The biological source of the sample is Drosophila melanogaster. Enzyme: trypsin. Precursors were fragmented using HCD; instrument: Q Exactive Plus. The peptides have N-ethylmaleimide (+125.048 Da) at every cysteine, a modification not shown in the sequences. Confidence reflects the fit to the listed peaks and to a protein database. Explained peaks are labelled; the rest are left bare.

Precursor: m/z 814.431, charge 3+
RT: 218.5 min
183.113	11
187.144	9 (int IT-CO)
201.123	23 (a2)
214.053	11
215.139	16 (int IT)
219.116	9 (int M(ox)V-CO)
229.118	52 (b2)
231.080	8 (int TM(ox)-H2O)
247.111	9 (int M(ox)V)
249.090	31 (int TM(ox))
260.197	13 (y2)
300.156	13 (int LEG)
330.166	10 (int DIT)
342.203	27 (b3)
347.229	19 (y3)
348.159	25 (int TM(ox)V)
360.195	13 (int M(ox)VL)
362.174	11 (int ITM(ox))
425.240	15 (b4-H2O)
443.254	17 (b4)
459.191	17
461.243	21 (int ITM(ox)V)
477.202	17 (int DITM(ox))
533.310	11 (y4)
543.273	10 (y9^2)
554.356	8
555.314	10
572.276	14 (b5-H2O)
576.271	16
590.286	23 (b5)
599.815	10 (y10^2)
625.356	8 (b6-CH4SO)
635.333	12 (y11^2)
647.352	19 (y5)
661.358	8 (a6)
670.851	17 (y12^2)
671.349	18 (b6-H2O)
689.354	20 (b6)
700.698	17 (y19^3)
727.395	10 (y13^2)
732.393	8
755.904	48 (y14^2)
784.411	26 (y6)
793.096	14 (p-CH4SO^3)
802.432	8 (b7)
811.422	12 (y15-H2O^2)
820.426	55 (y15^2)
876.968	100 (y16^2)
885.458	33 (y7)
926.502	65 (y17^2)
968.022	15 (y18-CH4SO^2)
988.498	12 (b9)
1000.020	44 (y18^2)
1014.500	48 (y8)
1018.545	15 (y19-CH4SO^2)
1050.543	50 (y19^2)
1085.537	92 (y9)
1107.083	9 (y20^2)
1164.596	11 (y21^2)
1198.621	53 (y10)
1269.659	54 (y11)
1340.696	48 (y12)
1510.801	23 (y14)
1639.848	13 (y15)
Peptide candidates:
  LDITM(ox)VLEGLAALAETHNWSLK (99%)
Chemical formula: C109H177N27O34S
Monoisotopic mass: 2440.2672 Da
Share of listed intensity explained: 95%
Cleavages seen: 20 of 21
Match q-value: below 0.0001
Protein: Cyclin-G-associated kinase (aux, Q9VMY8)
Taxon: Drosophila melanogaster
Neutral mass: 2440.271 Da
Stretches of unproven order: L21-K22